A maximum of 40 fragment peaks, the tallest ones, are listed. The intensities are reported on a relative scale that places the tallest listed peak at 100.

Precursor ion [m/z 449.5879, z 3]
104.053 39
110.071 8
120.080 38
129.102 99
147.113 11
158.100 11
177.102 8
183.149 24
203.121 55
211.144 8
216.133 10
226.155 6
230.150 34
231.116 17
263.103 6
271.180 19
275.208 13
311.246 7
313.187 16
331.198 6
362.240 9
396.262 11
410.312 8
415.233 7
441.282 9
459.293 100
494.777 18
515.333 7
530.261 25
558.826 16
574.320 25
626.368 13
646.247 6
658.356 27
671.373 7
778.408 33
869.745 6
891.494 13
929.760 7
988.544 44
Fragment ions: 147.113 [y1 +K] | 275.208 [y2 +K] | 362.240 [y3 +S] | 459.293 [y4 +P] | 230.150 [y4 2+] | 574.320 [y5 +D] | 778.408 [y7 +GF] | 891.494 [y8 +I] | 988.544 [y9 +P] | 494.777 [y9 2+] | 558.826 [y10 2+ +K] | 231.116 [b2 +MV] | 626.368 [b6] | 129.102 [y1-H2O] | 441.282 [y4-H2O] | 203.121 [a2] | 183.149 [int(PI-CO)] | 211.144 [int(PI)] | 216.133 [int(SK)] | 226.155 [int(KP)] | 263.103 [int(FD)] | 313.187 [int(PSK)] | 396.262 [int(KPIG)] | 415.233 [int(PIGF)] | 530.261 [int(PIGFD)] | 104.053 [M immonium] | 120.080 [F immonium]
Candidate: MVKPIGFDPSKK
Assignment confidence: firm, 99%
Molecular formula: C62H103N15O16S
Error: -0.7 ppm
Matched intensity: 85%
Backbone bonds with an ion: 10 of 11
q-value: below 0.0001

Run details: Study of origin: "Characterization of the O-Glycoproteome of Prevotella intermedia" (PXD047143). Derived from Prevotella intermedia ATCC 25611 = DSM 20706. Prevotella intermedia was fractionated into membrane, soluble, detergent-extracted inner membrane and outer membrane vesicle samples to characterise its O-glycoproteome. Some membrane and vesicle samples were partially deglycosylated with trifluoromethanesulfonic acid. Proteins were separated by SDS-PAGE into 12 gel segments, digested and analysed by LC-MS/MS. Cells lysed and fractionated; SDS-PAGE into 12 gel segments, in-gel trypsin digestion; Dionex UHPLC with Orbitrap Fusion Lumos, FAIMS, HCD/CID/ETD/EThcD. Proteins were digested with trypsin. Recorded on Orbitrap Fusion Lumos.